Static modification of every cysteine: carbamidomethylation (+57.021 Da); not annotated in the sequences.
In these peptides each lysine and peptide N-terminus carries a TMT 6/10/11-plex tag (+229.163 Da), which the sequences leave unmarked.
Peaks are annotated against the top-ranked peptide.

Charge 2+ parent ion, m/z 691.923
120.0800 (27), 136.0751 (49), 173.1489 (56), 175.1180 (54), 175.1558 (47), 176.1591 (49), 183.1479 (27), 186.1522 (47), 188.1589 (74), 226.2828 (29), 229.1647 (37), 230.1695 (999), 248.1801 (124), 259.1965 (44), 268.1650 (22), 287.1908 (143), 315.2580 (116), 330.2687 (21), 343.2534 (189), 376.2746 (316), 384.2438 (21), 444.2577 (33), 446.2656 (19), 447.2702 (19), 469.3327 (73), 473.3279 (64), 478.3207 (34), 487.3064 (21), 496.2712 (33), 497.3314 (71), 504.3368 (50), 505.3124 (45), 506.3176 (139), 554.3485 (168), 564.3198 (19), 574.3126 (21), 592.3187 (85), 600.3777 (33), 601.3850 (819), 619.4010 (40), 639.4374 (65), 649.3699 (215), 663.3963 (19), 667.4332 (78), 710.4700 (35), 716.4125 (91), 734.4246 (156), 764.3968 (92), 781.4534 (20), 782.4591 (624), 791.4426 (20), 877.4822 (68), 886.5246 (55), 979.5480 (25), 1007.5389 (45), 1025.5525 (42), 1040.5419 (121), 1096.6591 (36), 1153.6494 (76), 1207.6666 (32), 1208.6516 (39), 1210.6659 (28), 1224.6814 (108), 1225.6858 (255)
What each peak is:
- 376.2746: y1
- 504.3368: y2
- 601.3850: y3
- 716.4125: y4
- 886.5246: y6
- 1096.6591: y8
- 287.1908: b1
- 384.2438: b2
- 497.3314: b3
- 554.3485: b4
- 667.4332: b5
- 782.4591: b6
- 487.3064: y2-NH3
- 259.1965: a1
- 469.3327: a3
- 639.4374: a5
- 268.1650: internal PLG
- 230.1695: cleaved tag
Leading candidate: GPLGIDPQK
Certainty: almost certain, 99%
Other candidates: none in contention
Modified residues: only the fixed ones
Chemical formula: C57[13C]8H109N13[15N]2O17
Theoretical neutral mass: 1381.8335 Da
Matched intensity: 56%
Protein match: Serine/threonine-protein kinase MRCK alpha (CDC42BPA, Q5VT25)
Residues: 1071-1079
Neutral mass: 1381.831 Da
Residues the ladder does not order: none

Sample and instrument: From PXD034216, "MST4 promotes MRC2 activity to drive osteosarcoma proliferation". Organism of origin: Homo sapiens. The sample: strain: SaOS-2; material: osteosarcoma cells; tmt mix: MST4 overexpression and empty vector control, three replicates each. Protein digestion was performed with trypsin. These are HCD spectra acquired on Orbitrap Fusion.